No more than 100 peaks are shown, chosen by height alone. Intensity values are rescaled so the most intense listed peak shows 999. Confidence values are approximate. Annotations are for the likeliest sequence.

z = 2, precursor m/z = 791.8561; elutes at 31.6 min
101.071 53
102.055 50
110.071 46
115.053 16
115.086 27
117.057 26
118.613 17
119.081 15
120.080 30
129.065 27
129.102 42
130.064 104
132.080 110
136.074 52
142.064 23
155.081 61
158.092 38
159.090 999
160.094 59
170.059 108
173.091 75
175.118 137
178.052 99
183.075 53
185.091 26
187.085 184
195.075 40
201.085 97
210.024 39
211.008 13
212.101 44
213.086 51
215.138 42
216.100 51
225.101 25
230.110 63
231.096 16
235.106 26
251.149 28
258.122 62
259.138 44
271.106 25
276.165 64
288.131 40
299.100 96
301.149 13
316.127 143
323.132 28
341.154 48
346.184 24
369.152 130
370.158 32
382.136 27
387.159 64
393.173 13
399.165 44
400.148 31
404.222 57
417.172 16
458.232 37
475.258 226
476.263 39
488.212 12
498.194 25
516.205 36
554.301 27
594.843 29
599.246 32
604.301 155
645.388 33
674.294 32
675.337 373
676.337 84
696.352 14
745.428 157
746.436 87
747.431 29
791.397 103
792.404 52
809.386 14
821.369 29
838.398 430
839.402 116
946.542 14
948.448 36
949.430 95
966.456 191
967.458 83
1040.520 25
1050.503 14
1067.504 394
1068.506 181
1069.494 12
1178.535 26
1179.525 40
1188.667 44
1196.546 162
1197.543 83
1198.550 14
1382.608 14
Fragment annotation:
- y1 +R, 175.118
- y2 +T, 276.165
- y3 +Q, 404.222
- y4 +A, 475.258
- y5 +E, 604.301
- y6 +A, 675.337
- y7 +Y, 838.398
- y8 +Q, 966.456
- y9 +T, 1067.504
- y10 +E, 1196.546
- b2 +EA, 201.085
- b3 +W, 387.159
- b4 +E, 516.205
- y1-NH3, 158.092
- y2-NH3, 259.138
- y4-NH3, 458.232
- y7-NH3, 821.369
- y8-H2O, 948.448
- y8-NH3, 949.430
- y10-H2O, 1178.535
- y10-NH3, 1179.525
- b2-H2O, 183.075
- b3-H2O, 369.152
- b4-H2O, 498.194
- b5-H2O, 599.246
- a1, 102.055
- a2, 173.091
- a4, 488.212
- int. TQ-H2O, 212.101
- int. ET-H2O, 213.086
- int. TQ, 230.110
- int. ET, 231.096
- int. YA, 235.106
- int. AW, 258.122
- int. WE-CO, 288.131
- int. AQT, 301.149
- int. WE, 316.127
- int. TQY, 393.173
- int. WET-H2O, 399.165
- int. WET, 417.172
- Imm-Q, 101.071
- Imm-Y, 136.074
- Imm-W, 159.090
- Imm-W iso1, 160.094
- b3-H2O iso1, 370.158
- y4 iso1, 476.263
- y6 iso1, 676.337
- y7 iso1, 839.402
- y8 iso1, 967.458
- y9 iso1, 1068.506
- y10 iso1, 1197.543
- y10 iso2, 1198.550
Candidate sequences: {"EAWETQYAEAQTR": "high, 99%"}
Modifications: none
Elemental formula: C68H99N19O25
Calculated monoisotopic mass: 1581.7059 Da
Matched intensity: 71%
Bonds covered: 11 of 12
Taxon: Streptomyces coelicolor
Neutral mass: 1581.698 Da

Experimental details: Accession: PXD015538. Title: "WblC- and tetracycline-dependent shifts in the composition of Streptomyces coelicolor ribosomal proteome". Taxonomy: Streptomyces coelicolor A3(2). Conditions of this sample: strain: A3(2); material: 70S ribosome fraction; genotype: wblC deletion mutant; treatment: tetracycline; dose: 0.25 µg/ml; time: 2 h. The digest was prepared with trypsin. How were the spectra acquired? On Q Exactive, using HCD.